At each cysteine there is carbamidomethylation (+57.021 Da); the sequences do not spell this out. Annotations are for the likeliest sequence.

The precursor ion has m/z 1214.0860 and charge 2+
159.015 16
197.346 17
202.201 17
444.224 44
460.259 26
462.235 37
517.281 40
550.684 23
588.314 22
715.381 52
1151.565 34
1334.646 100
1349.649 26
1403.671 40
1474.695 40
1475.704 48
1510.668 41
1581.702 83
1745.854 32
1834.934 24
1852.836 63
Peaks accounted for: 460.259: y5, 517.281: y6, 588.314: y7, 1510.668: y15, 1581.702: y16, 1852.836: y19, 462.235: b5, 444.224: b5-H2O, 715.381: b8-H2O
Peptide candidates:
1. SVFGAIGTIACP[Oxidation]SSTTCLAGGQGAK, probability 35%
2. none of these, probability 65%

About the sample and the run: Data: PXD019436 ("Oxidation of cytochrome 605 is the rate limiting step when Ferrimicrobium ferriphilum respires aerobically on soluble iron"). In terms of species, the sample is from Ferrimicrobium acidiphilum DSM 19497. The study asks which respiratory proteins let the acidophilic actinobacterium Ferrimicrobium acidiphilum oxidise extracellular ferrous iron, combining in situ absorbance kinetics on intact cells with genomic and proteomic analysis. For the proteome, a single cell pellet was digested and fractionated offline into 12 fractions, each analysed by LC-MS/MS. Enzymatic digestion was performed using trypsin. Instrument: Orbitrap Fusion (fragmentation by HCD).